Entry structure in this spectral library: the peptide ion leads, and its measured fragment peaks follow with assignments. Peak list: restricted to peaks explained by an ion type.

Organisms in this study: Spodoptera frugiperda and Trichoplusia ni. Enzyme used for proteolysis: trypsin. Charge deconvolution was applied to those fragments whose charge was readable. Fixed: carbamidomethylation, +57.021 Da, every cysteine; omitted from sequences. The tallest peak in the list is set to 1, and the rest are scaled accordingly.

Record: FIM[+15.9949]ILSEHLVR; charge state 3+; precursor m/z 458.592
110.072 / 0.09 "imm. H",
120.081 / 1.00 "imm. F",
173.129 / 0.01 "int(LS-28)",
175.119 / 0.15 "y(1)",
183.113 / 0.01 "int(LS-18)",
199.181 / 0.05 "int(IL-28)",
201.123 / 0.03 "int(LS)",
227.175 / 0.02 "int(IL)",
233.132 / 0.33 "int(IM[+15.9949]-28)",
233.165 / 0.45 "a(2)",
251.150 / 0.02 "int(HL)",
261.127 / 0.16 "int(IM[+15.9949])",
261.159 / 0.07 "b(2)",
274.187 / 0.07 "y(2)",
344.197 / 0.01 "b(3)-64",
354.140 / 0.03 "int(SEH)",
374.209 / 0.07 "int(IM[+15.9949]I)",
387.271 / 0.11 "y(3)",
408.194 / 0.04 "b(3)",
467.224 / 0.04 "int(LSEH)",
507.301 / 0.02 "y(4)-17",
524.329 / 0.28 "y(4)",
635.364 / 0.03 "y(5)-18",
653.374 / 0.09 "y(5)",
722.393 / 0.03 "y(6)-18",
740.404 / 0.52 "y(6)",
835.479 / 0.03 "y(7)-18",
836.467 / 0.02 "y(7)-17",
853.488 / 0.53 "y(7)",
966.572 / 0.12 "y(8)",
1049.610 / 0.03 "y(9)-64",
1113.609 / 0.02 "y(9)",
1162.691 / 0.03 "y(10)-64"
How sure: 99%

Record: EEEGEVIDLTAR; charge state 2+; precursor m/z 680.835
169.061 / 0.11 "int(EG-18)",
175.119 / 0.45 "y(1)",
187.072 / 0.60 "int(EG)",
231.098 / 0.49 "a(2)",
241.082 / 0.70 "b(2)-18",
246.156 / 0.12 "y(2)",
259.093 / 0.31 "b(2)",
286.141 / 0.10 "int(GEV)",
298.105 / 0.42 "int(EEG-18)",
316.114 / 0.22 "int(EEG)",
330.175 / 0.09 "y(3)-17",
347.204 / 0.21 "y(3)",
370.124 / 0.19 "b(3)-18",
427.145 / 0.20 "b(4)-18",
460.289 / 0.78 "y(4)",
556.189 / 0.11 "b(5)-18",
575.316 / 0.71 "y(5)",
688.399 / 1.00 "y(6)",
787.468 / 0.81 "y(7)",
916.513 / 0.15 "y(8)",
973.532 / 0.60 "y(9)",
1084.568 / 0.09 "y(10)-18",
1102.574 / 0.38 "y(10)"
How sure: 99%

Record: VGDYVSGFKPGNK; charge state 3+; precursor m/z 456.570
120.081 / 0.10 "imm. F",
129.102 / 0.43 "a(2)",
130.087 / 0.03 "y(1)-17",
131.082 / 0.04 "y(2)^2",
136.076 / 1.00 "imm. Y",
147.113 / 0.03 "y(1)",
155.082 / 0.03 "int(PG)",
157.097 / 0.09 "b(2)",
159.113 / 0.02 "int(VS-28)",
173.056 / 0.03 "int(GD)",
187.108 / 0.04 "int(VS)",
235.144 / 0.13 "int(YV-28)",
244.129 / 0.03 "a(3)",
251.103 / 0.20 "int(DY-28)",
261.154 / 0.05 "y(2)",
263.139 / 0.03 "int(YV)",
269.124 / 0.06 "int(PGN)",
272.123 / 0.05 "b(3)",
276.171 / 0.05 "int(FK)",
279.098 / 0.09 "int(DY)",
318.177 / 0.04 "y(3)",
336.119 / 0.23 "int(GDY)",
397.219 / 0.05 "y(4)-18",
398.203 / 0.07 "y(4)-17",
407.192 / 0.04 "a(4)",
415.230 / 0.59 "y(4)",
417.727 / 0.06 "y(8)^2",
435.188 / 0.02 "b(4)",
543.325 / 0.06 "y(5)",
690.398 / 0.02 "y(6)",
747.414 / 0.12 "y(7)",
816.435 / 0.03 "y(8)-18",
817.424 / 0.03 "y(8)-17",
834.446 / 0.36 "y(8)",
933.515 / 0.07 "y(9)"
How sure: 99%